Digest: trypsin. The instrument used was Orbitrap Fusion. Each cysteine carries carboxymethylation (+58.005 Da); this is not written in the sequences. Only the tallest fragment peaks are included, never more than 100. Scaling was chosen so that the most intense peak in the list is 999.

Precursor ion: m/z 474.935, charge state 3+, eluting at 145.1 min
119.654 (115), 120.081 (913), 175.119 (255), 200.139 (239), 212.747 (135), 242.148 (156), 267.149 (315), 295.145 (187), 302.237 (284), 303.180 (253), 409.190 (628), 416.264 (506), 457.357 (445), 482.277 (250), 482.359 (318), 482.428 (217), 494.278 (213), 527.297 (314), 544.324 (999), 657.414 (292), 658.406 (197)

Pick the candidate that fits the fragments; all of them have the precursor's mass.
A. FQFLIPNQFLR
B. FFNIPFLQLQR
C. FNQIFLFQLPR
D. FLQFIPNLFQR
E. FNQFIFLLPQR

Chosen: B (FFNIPFLQLQR).

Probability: 0.99
Fragment matches: 175.119 y1, 303.180 y2, 416.264 y3, 544.324 y4, 657.414 y5, 295.145 b2, 409.190 b3, 527.297 y4-NH3, 267.149 a2, 120.081 F immonium